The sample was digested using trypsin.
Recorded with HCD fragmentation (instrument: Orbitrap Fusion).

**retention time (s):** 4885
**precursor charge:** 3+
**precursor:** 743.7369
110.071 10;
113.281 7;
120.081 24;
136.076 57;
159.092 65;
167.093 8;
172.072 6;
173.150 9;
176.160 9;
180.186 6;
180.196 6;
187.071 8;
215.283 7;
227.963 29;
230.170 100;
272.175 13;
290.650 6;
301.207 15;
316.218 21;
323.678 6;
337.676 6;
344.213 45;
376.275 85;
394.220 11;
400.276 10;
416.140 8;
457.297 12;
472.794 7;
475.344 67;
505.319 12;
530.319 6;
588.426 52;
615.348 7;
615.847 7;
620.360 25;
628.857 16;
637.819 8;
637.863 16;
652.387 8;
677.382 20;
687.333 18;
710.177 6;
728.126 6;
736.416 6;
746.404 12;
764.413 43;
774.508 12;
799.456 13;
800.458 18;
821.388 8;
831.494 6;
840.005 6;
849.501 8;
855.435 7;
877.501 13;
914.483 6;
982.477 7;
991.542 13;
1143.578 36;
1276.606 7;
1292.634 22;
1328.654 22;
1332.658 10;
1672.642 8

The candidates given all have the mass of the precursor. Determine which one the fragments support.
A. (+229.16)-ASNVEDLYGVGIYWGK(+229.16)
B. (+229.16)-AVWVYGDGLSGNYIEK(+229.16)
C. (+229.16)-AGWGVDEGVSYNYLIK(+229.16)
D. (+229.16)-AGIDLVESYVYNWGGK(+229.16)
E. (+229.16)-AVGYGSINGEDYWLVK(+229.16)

E, namely (+229.16)-AVGYGSINGEDYWLVK(+229.16). Matched fragment ions of the b and y series: 2 for A, 4 for B, 2 for C, 2 for D and 13 for E.

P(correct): 0.99
Fragment matches:
376.275 y1
475.344 y2
588.426 y3
774.508 y4
301.207 b1
400.276 b2
457.297 b3
620.360 b4
677.382 b5
764.413 b6
877.501 b7
991.542 b8
1292.634 b11
746.404 b6-H2O
736.416 a6
849.501 a7
172.072 int NG
187.071 int GE
416.140 int NGED
136.076 imm Y
159.092 imm W
230.170 intact tag